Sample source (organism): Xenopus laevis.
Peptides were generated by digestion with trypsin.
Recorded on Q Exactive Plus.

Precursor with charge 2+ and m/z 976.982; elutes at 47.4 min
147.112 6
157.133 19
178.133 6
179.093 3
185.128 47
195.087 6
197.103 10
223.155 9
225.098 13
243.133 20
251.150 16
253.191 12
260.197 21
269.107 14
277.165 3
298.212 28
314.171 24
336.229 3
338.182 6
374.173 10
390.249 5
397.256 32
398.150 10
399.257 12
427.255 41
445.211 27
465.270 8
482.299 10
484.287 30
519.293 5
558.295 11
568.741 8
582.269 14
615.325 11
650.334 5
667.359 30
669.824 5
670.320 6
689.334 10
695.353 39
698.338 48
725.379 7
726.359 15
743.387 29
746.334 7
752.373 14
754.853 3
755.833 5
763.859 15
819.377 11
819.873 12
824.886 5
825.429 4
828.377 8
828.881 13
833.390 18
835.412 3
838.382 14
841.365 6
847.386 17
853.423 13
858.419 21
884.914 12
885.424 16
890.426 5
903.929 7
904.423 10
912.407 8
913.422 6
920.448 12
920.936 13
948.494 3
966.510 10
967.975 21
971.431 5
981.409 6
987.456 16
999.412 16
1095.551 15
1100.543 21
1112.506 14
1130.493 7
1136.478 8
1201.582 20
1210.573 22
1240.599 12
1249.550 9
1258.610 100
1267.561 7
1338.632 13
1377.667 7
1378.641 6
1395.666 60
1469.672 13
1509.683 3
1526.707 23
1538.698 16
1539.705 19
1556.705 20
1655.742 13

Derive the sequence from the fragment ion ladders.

With a charge of 2+, the precursor at m/z 976.982 amounts to 1951.949 Da as a neutral molecule.

Beginning at water plus a proton (19.018), read the y ions from the C-terminus:
y1 147.112: +128.094 = K
y2 260.197: +113.085 = L/I
y3 397.256: +137.059 = H
y4 484.287: +87.031 = S
y5 615.325: +131.038 = M
y6 743.387: +128.062 = Q
y7 858.419: +115.032 = D
y8 987.456: +129.037 = E
y9 1100.543: +113.087 = L/I
y10 1201.582: +101.039 = T
y11 1258.610: +57.028 = G
y12 1395.666: +137.056 = H
y13 1526.707: +131.041 = M
y14 1655.742: +129.035 = E
What remains between the final y ion and the whole peptide (MH+)? 297.21 = an unresolved gap

b fragments, read from the N-terminus, starting with one proton (1.007):
b2 185.128: +184.121 = a gap that may be A + L/I (this step gives no order)
b3 298.212: +113.084 = L/I
b4 427.255: +129.043 = E
b5 558.295: +131.040 = M
b6 695.353: +137.058 = H
b7 752.373: +57.020 = G
b8 853.423: +101.050 = T
b9 966.510: +113.087 = L/I
b10 1095.551: +129.041 = E
b11 1210.573: +115.022 = D
b12 1338.632: +128.059 = Q
b13 1469.672: +131.040 = M
b14 1556.705: +87.033 = S
MH+ less water exceeds the last b ion by 378.24, corresponding to an unresolved gap

Reading, N- to C-terminus: (184.121 Da)LEMHGTLEDQMSHLK (unresolved stretches are given as masses). Each L may be isoleucine.

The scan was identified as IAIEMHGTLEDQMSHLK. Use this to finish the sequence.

184.121 = IA (calculated 184.121)
The whole peptide comes to 1951.950 Da, against 1951.949 measured.

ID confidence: confident, 99%
Fragment annotation: 1258.610 (y11), 1395.666 (y12), 698.338 (y12++), 185.128 (b2), 427.255 (b4), 695.353 (b6), 397.256 (y3), 667.359 (a6), 484.287 (y4), 743.387 (y6), 298.212 (b3), 445.211 (internal AIEM), 314.171 (internal AIE), 1526.707 (y13), 1210.573 (b11), 967.975 (prec-H2O++), 858.419 (y7), 260.197 (y2), 1100.543 (y9), 1556.705 (b14), 1201.582 (y10), 243.133 (internal IE), 157.133 (a2), 1539.705 (b14-H2O iso1), 847.386 (b15++), 1538.698 (b14-H2O), 987.456 (y8), 251.150 (internal HL), 763.859 (y13++), 726.359 (y6-NH3), 1095.551 (b10), 838.382 (b15-H2O++), 752.373 (b7), 269.107 (internal MH), 1338.632 (b12), 1469.672 (b13), 225.098 (internal SH), 1655.742 (y14), 853.423 (b8), 828.881 (y14++ iso1), 920.448 (y16++), 884.914 (y15++), 819.873 (y14-NH3++), 1240.599 (y11-H2O), 399.257 (a4), 615.325 (y5), 558.295 (b5), 819.377 (y14-H2O++), 197.103 (internal SH-CO), 689.334 (y12-H2O++), 398.150 (internal EMH), 374.173 (internal IEM), 966.510 (b9), 904.423 (b16++ iso1), 223.155 (internal HL-CO), 828.377 (y14++), 1377.667 (y12-H2O), 903.929 (b16++), 725.379 (y6-H2O), 1378.641 (y12-NH3), 195.087 (internal HG), 147.112 (y1), 670.320 (b12++ iso1), 338.182 (internal SHL), 669.824 (b12++), 825.429 (a8), 948.494 (b9-H2O), 1509.683 (y13-NH3), 835.412 (b8-H2O), 754.853 (y13-H2O++)